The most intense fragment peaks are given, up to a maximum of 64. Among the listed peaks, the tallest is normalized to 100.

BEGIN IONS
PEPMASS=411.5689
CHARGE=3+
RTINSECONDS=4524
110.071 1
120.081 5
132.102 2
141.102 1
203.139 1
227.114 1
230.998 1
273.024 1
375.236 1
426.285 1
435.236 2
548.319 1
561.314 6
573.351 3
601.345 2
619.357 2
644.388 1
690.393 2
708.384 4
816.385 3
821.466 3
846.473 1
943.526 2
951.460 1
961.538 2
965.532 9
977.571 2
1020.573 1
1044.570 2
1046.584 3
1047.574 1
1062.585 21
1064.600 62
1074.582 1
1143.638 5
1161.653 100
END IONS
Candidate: APSRIFWRTV (0.99)
Elemental formula: C58H89N17O13
Monoisotopic mass: 1231.6826 Da
Precursor mass error: +1.9 ppm
Backbone bonds with an ion: 7 of 9
From protein: Large ribosomal subunit protein uL13 (RPL13A, P40429)
Residues: 75-84
Protein's organism: Homo sapiens
Neutral mass: 1231.685 Da
Stretches of unproven order: R8-V10
Matched peaks: {"120.081": "F immonium", "141.102": "a2", "375.236": "y3", "561.314": "y4", "601.345": "internal PSRIF", "708.384": "y5", "821.466": "y6", "977.571": "y7", "1046.584": "y8-H2O", "1047.574": "y8-NH3", "1064.600": "y8", "1143.638": "y9-H2O", "1161.653": "y9"}

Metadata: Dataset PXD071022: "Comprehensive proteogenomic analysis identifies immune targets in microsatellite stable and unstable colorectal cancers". Sample: Homo sapiens. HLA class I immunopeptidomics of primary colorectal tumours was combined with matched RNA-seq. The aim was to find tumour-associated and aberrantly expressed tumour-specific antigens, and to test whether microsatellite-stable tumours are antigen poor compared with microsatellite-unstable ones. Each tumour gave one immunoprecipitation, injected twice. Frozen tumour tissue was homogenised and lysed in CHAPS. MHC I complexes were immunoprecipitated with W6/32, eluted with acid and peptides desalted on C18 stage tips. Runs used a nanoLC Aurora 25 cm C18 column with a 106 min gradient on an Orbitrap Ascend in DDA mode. Sample details: material: primary tumor tissue (colon); clinical group: mucinous adenocarcinoma; extract: HLA class I peptides (W6/32 immunoprecipitation). Prep note: protease digestion skipped. These spectra were measured on Orbitrap Ascend.